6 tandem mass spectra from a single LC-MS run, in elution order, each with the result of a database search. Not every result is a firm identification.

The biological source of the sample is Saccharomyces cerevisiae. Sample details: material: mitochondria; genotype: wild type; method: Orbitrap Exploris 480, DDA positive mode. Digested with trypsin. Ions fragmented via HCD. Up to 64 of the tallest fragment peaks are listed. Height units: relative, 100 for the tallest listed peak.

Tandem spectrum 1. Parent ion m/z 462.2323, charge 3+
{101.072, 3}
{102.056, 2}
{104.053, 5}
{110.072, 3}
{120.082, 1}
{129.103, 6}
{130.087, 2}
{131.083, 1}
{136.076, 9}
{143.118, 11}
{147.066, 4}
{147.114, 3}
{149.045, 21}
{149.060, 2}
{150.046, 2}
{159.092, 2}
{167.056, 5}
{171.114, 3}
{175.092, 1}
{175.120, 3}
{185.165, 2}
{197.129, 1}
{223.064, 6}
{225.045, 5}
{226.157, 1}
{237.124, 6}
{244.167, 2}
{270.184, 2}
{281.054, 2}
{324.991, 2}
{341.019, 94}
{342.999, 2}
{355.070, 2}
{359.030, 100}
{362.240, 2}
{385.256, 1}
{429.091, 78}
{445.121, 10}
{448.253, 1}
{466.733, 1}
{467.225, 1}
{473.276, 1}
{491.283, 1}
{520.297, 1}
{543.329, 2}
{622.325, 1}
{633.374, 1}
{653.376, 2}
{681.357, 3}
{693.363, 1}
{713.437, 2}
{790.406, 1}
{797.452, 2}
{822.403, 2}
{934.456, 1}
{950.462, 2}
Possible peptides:
#1 GLTYQEAMESKK	90%
Modified residues: none; Cleavages seen: 8 of 11; Order not fixed by the main ion series: G1-L2, T3-Y4, S10-K11
Fragment annotation: 101.072 immonium Q, 102.056 immonium E, 104.053 immonium M, 129.103 y1-H2O, 130.087 y1-NH3, 136.076 immonium Y, 143.118 a2, 147.114 y1, 171.114 b2, 244.167 a3, 362.240 y3, 466.733 y8-H2O++, 467.225 y8-NH3++, 473.276 y4-H2O, 491.283 y4, 622.325 y5, 693.363 y6, 822.403 y7, 950.462 y8

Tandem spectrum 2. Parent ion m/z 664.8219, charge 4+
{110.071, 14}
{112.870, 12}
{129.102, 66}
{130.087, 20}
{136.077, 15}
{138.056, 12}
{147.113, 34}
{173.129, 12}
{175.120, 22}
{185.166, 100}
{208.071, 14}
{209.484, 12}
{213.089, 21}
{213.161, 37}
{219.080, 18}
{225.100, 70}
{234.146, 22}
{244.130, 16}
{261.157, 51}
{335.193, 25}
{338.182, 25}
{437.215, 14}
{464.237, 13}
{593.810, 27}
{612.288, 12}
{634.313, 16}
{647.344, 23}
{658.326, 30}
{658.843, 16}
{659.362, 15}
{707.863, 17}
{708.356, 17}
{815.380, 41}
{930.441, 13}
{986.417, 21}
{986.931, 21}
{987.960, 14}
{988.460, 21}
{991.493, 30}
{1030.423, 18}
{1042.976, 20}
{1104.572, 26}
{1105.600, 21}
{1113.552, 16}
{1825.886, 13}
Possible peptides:
#1 IVPDEKDTDNDVEPTRDDEIVNK	90%
Modified residues: none; Cleavages seen: 8 of 22; Order not fixed by the main ion series: I1-V2, P3-K6, T8-D11, P14-V21
Fragment annotation: 129.102 y1-H2O, 130.087 y1-NH3, 147.113 y1, 185.166 a2, 213.161 b2, 244.130 y2-NH3, 261.157 y2, 593.810 y10++, 658.326 y11++, 707.863 y12++, 815.380 y21+++, 930.441 y16++, 987.960 y17++, 988.460 y17++ 13C

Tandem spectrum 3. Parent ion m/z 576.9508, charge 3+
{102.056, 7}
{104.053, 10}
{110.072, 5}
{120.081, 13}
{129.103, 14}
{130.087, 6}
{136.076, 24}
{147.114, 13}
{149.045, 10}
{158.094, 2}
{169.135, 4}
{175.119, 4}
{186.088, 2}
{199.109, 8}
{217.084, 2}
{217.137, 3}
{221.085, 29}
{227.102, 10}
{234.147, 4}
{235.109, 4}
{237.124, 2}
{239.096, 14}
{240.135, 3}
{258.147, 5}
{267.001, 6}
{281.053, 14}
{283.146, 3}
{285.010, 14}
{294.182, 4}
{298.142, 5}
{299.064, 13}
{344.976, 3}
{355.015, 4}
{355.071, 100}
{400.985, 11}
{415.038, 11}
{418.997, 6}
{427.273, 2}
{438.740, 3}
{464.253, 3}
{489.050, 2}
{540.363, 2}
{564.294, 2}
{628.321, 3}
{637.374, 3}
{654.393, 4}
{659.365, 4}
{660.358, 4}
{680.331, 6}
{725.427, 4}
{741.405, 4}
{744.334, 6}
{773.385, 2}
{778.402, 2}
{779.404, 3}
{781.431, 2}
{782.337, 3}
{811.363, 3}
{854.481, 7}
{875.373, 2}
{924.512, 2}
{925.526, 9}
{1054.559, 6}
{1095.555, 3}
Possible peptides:
#1 KLNALNAEMSESM(+15.99)FK	85%
#2 KLNALNAEM(+15.99)SESMFK	15%
Modified residues: oxidation on M13; Cleavages seen: 8 of 14; Order not fixed by the main ion series: K1-A4, S10-M13
Fragment annotation, assuming the first: 102.056 immonium E, 104.053 immonium M, 120.081 immonium F, 129.103 y1-H2O, 130.087 y1-NH3, 147.114 y1, 294.182 y2, 427.273 b4, 464.253 y4-CH4SO, 540.363 b5, 637.374 b6-NH3, 654.393 b6, 680.331 y6-CH4SO, 725.427 b7, 744.334 y6, 854.481 b8, 875.373 y7, 1054.559 b10-H2O

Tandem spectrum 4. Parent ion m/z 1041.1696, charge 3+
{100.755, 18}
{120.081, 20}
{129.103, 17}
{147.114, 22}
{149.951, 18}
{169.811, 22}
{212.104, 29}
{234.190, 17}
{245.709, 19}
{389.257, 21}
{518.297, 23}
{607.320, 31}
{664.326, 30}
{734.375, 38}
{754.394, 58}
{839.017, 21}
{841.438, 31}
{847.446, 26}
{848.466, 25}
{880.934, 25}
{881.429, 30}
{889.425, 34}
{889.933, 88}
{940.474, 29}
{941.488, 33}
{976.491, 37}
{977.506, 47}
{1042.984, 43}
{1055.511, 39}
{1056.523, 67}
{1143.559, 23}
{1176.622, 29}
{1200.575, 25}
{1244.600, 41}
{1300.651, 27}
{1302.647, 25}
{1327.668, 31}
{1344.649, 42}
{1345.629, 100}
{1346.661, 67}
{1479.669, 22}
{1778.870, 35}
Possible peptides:
#1 RYSSLFSVDSTTPNSSSETVELSEENKK	90%
Modified residues: none; Cleavages seen: 12 of 27; Order not fixed by the main ion series: R1-L5, S7-V8, S10-T12, P13-E18, T19-V20, S23-E24, N26-K27
Fragment annotation: 120.081 immonium F, 129.103 y1-H2O, 147.114 y1, 389.257 y3, 518.297 y4, 607.320 b5, 734.375 y6, 754.394 b6, 847.446 y7, 889.425 y16++, 940.474 b8, 976.491 y8, 1055.511 b9, 1176.622 y10, 1344.649 b12, 1479.669 b27-NH3++

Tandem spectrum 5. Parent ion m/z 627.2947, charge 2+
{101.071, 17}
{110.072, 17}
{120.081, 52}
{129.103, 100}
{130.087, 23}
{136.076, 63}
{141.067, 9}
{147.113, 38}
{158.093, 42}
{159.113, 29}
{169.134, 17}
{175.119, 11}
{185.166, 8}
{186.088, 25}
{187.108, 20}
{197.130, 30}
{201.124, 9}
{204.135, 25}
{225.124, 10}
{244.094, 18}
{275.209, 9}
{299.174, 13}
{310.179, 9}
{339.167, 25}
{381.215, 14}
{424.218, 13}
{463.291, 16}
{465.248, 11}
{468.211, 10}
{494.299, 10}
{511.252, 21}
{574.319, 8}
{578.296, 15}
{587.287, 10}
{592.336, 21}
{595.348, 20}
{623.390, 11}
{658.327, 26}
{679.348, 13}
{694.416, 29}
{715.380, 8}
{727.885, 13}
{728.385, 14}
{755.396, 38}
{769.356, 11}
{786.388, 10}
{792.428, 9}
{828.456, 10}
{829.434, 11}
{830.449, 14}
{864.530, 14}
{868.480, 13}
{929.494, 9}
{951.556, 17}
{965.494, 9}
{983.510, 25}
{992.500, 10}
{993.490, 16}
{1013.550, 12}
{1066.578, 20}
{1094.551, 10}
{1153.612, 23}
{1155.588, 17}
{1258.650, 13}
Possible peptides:
#1 (-17.03)-QLNEQFSGYGK	99%
Modified residues: cyclisation to pyroglutamate on the N-terminus; Cleavages seen: 8 of 10; Order not fixed by the main ion series: Q1-L2, G8-Y9
Fragment annotation: 101.071 immonium Q, 120.081 immonium F, 129.103 y1-H2O, 130.087 y1-NH3, 136.076 immonium Y, 147.113 y1, 187.108 y2-NH3, 197.130 a2, 204.135 y2, 225.124 b2, 339.167 b3, 424.218 y4, 468.211 b4, 511.252 y5, 658.327 y6, 769.356 y7-NH3, 786.388 y7

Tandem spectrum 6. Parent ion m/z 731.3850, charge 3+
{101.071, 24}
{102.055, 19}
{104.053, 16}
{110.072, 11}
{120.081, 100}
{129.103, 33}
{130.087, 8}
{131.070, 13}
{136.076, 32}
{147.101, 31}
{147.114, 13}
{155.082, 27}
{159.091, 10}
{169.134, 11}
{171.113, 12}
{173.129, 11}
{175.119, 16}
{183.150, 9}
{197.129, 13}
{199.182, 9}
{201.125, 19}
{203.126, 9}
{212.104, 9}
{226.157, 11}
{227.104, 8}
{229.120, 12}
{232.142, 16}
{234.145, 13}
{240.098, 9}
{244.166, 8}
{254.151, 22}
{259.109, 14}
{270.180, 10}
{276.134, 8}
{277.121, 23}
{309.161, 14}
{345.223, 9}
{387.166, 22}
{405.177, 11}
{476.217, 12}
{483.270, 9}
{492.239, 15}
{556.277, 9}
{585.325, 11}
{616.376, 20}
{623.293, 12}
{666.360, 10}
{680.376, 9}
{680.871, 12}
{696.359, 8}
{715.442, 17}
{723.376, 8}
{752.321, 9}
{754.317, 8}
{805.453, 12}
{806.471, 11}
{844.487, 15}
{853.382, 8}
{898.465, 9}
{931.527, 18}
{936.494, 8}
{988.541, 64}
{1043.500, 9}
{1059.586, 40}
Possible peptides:
#1 KFPEAPEVPNFFAEILTDK	50%
#2 none of these	50%
Fragment annotation: 102.055 immonium E, 120.081 immonium F, 129.103 y1-H2O, 130.087 y1-NH3, 147.114 y1, 345.223 a3, 556.277 b5-NH3, 898.465 b8, 936.494 y8